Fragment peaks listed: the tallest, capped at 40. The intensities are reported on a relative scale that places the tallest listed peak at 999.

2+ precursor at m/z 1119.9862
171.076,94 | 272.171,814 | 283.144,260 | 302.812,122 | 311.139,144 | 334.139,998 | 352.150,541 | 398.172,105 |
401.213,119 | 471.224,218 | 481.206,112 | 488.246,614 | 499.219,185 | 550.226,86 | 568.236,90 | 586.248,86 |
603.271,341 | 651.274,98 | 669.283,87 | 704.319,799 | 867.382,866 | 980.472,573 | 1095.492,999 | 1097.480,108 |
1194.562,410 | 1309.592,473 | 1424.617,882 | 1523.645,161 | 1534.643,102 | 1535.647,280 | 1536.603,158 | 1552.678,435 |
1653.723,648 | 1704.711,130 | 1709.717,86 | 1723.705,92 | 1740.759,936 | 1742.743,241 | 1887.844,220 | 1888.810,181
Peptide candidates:
1) STYFSTQDDVDLYTDSEPR (confidence 99%)
Calculated mass: 2237.9601 Da
Explained intensity: 90%
Bond coverage: 15 of 18
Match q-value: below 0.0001
Residues the ladder does not order: S1-Y3, P18-R19
Assigned peaks:
171.076  b2-H2O
272.171  y2
283.144  internal-YF-CO
311.139  internal-YF
334.139  b3-H2O
352.150  b3
398.172  internal-YFS
401.213  y3
471.224  y4-NH3
481.206  b4-H2O
488.246  y4
499.219  b4
568.236  b5-H2O
586.248  b5
603.271  y5
669.283  b6-H2O
704.319  y6
867.382  y7
980.472  y8
1095.492  y9
1194.562  y10
1309.592  y11
1424.617  y12
1534.643  y13-H2O
1535.647  b13
1552.678  y13
1653.723  y14
1723.705  y15-NH3
1740.759  y15
1887.844  y16

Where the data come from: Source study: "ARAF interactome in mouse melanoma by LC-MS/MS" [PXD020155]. Organism: Mus musculus. Sample conditions: strain: NRAS-mutated mouse melanoma cells; material: cultured melanoma cells; medium: HAM F-12 with 10% fetal bovine serum; extract: anti-ARAF immunoprecipitation, on-bead tryptic digest. Protease for the digest: trypsin. Acquired on Q Exactive HF-X with HCD.